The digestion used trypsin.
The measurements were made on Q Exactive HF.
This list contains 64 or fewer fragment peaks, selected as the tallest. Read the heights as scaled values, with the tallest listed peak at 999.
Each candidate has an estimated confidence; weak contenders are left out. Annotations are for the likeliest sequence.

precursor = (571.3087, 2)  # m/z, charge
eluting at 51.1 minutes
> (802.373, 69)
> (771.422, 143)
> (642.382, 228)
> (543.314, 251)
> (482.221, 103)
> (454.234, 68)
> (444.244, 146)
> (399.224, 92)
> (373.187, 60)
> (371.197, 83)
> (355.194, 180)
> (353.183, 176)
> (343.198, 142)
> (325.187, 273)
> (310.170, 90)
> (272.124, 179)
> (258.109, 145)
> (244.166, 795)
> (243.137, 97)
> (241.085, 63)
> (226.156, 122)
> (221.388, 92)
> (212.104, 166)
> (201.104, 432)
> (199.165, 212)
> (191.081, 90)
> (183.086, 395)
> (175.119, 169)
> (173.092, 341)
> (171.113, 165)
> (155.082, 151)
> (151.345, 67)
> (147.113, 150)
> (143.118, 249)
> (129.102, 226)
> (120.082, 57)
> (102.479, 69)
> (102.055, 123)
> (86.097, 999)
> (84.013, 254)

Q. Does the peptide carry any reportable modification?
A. Yes, as follows: deamidation on Q9.

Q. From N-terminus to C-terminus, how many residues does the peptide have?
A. Residues: 11.

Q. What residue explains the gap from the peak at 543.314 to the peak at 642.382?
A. The difference is 99.068, which corresponds to valine (V), residue mass 99.068.

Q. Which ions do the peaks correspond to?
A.
147.11 → y1+ +K
244.17 → y2+ +P
444.24 → y4+ +AQ[Deamidated]
543.31 → y5+ +V
642.38 → y6+ +V
771.42 → y7+ +E
258.11 → b3+ +EAG
371.20 → b4+ +L
129.10 → y1-H2O+
226.16 → y2-H2O+
353.18 → b4-H2O+
482.22 → b5-H2O+
102.06 → a1+
173.09 → a2+
343.20 → a4+
143.12 → GL-CO internal
171.11 → GL internal
399.22 → GLEV internal
86.10 → L/I immonium

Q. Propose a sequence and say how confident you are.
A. EAGLEVVAQ[Deamidated]PK [98%]

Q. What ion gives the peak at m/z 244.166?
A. The ion y2+ accounts for m/z 244.166: the last 2 residues (PK), charge 1+.